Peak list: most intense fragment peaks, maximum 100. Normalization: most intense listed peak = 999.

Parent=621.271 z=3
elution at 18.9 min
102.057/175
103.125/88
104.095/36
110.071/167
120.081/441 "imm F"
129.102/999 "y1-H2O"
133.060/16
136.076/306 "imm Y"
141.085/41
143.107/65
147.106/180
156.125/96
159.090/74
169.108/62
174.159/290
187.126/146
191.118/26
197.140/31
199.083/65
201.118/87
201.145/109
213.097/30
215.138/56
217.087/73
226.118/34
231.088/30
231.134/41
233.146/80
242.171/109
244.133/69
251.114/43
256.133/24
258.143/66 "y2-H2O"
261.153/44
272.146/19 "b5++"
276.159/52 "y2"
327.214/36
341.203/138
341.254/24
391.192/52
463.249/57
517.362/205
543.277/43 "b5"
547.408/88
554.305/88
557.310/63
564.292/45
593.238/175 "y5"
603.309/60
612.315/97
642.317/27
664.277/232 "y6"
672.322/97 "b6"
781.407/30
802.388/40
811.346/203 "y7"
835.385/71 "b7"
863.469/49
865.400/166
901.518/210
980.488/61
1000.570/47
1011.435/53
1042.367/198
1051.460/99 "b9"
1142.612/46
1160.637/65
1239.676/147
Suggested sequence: GKLDEEYSEFASDDEK
Posterior probability: 0.90
PTMs: none
Molecular formula: C79H116N18O34
Theoretical neutral mass: 1860.7901 Da
Share of listed intensity explained: 38%
Bonds covered: 7 of 15
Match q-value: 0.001
Precursor neutral mass: 1860.791 Da

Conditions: Digested with trypsin.